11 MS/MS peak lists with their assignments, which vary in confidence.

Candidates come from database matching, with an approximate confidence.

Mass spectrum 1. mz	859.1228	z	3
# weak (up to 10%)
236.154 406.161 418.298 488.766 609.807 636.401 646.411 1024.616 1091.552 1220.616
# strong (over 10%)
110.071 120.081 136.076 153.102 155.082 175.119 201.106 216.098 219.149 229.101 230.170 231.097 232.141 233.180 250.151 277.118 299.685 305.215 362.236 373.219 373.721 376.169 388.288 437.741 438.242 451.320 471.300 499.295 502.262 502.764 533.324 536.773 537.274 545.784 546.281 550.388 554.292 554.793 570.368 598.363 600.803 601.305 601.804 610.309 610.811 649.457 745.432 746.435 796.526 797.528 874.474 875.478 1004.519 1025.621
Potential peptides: no peptide assigned

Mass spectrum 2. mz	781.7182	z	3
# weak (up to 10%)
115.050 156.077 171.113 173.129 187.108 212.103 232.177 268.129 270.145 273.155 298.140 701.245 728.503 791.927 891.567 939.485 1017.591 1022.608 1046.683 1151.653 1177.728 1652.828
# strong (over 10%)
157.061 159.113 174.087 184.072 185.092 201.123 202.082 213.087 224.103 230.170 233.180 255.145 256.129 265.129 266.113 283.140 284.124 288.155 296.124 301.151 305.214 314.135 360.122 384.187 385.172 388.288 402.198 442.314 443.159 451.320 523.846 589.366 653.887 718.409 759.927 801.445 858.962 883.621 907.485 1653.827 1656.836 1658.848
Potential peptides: unassigned

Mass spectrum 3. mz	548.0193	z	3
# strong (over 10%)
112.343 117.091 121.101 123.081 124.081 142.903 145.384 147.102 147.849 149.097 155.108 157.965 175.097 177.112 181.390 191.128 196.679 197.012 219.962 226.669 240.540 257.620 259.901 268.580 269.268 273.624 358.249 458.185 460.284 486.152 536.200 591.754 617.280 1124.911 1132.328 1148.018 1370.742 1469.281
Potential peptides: no confident match

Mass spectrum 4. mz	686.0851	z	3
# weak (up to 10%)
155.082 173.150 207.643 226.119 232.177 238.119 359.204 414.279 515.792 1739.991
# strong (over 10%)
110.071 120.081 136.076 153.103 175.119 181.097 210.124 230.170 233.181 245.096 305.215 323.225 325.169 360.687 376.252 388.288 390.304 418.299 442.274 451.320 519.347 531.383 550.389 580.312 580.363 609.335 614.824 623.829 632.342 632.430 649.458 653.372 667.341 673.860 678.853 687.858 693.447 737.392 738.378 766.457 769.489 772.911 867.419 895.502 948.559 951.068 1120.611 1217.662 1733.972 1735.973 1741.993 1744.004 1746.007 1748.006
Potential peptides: {"[+304.2071]-LTIHRRVHTGEK[+304.2071] selected as M+1": 0.75}
Labelled peaks: imm H (110.07) | intact tag (305.22) | a1 (390.30) | b1 (418.30) | y1 (451.32) | b2 (519.35) | y2 (580.36) | b3 (632.43) | b4 (769.49)

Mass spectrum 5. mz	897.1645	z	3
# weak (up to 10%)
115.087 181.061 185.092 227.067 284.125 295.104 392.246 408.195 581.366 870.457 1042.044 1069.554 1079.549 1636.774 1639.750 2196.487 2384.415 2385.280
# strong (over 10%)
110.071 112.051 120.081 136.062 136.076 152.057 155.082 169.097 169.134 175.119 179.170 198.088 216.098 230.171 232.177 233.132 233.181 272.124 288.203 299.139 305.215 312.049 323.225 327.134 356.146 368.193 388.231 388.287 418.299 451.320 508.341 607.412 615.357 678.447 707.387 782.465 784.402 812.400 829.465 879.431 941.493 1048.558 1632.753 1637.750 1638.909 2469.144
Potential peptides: {"[+304.2071]-FSK[+304.2071]EEPVSSGPEEAVGK[+304.2071]": 0.85}
Modified residues: a TMTpro tag on the N-terminus, a TMTpro tag on K3 and a TMTpro tag on K17
Chemical formula: C101[13C]21H196N22[15N]6O38
Residues whose order the peaks leave open: F1-E5, P6-E13
Labelled peaks: imm F (120.08) | intact tag (305.22) | y1 (451.32) | y2 (508.34) | y3 (607.41) | b5++ (615.36) | y4 (678.45) | b14++ (1042.04) | b10-H2O (1638.91)

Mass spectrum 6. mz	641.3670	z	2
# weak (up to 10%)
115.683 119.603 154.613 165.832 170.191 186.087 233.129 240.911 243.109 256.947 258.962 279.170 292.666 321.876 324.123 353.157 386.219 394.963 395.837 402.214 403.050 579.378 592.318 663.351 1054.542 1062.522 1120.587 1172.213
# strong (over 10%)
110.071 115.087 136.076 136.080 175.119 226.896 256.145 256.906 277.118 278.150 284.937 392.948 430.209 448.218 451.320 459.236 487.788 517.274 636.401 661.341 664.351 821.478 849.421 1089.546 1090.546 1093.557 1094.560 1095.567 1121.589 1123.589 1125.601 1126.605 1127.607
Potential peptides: none found

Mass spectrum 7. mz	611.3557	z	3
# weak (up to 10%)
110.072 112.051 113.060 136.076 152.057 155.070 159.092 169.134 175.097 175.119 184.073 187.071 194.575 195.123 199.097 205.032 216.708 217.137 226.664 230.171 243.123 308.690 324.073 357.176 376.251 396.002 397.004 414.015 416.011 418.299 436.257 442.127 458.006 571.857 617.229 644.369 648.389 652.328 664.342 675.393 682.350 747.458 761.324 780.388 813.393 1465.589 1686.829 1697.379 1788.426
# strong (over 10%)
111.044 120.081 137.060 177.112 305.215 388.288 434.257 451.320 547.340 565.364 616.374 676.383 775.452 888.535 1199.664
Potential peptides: {"[+304.2071]-ELEVLREQLATAR": 0.70}
Labelled peaks: y1 (175.12) | intact tag (305.22) | b1 (434.26) | b2 (547.34) | a3 (648.39) | b3 (676.38) | a4 (747.46) | b4 (775.45) | b5 (888.54)

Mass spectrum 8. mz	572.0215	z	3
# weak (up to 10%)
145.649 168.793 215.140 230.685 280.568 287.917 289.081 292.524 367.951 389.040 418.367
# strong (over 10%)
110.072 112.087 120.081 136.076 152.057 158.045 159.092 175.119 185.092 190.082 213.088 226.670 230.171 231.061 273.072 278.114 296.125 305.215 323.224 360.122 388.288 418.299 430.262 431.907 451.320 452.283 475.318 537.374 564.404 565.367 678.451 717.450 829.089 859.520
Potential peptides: unassigned

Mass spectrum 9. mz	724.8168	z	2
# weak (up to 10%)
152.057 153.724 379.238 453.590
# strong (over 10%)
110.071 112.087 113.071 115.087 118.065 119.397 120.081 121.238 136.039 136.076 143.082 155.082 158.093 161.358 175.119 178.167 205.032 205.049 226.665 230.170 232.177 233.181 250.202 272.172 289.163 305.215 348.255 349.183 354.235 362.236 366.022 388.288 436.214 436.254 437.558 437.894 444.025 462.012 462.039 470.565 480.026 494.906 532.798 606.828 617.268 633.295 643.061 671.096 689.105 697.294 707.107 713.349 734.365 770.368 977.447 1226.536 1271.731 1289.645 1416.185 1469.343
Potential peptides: not identified

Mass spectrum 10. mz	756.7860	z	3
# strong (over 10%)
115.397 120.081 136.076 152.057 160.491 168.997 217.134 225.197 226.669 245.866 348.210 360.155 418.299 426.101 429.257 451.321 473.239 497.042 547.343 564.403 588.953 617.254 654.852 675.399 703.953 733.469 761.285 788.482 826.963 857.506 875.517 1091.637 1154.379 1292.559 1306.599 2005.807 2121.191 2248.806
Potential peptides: {"[+304.2071]-IEQLSPFPFDLLLK[+304.2071]": 0.95}
Modified residues: a TMTpro tag on the N-terminus and a TMTpro tag on K14
Chemical formula: C97[13C]14H176N18[15N]4O27
Residues whose order the peaks leave open: P6-L12
Labelled peaks: imm F (120.08) | int(PFD) (360.16) | b1 (418.30) | y1 (451.32) | int(PFDL) (473.24) | b2 (547.34) | y2 (564.40) | b3 (675.40) | b4 (788.48) | b5-H2O (857.51) | b5 (875.52)

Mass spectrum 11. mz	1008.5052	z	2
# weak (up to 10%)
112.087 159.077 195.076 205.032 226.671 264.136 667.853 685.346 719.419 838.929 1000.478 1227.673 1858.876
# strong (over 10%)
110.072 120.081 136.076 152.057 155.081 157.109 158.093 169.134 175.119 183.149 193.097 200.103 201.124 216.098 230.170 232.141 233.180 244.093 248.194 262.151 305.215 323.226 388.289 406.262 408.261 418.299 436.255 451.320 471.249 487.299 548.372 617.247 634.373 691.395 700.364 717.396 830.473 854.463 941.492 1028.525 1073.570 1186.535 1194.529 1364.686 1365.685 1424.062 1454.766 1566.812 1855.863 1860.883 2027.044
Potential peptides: no peptide assigned

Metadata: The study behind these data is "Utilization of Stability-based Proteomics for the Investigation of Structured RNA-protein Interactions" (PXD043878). The origin of the sample is Homo sapiens. Sample details: strain: LNCaP; material: nuclear lysate. Digestion was done with trypsin. Setup: Orbitrap Exploris 480, HCD.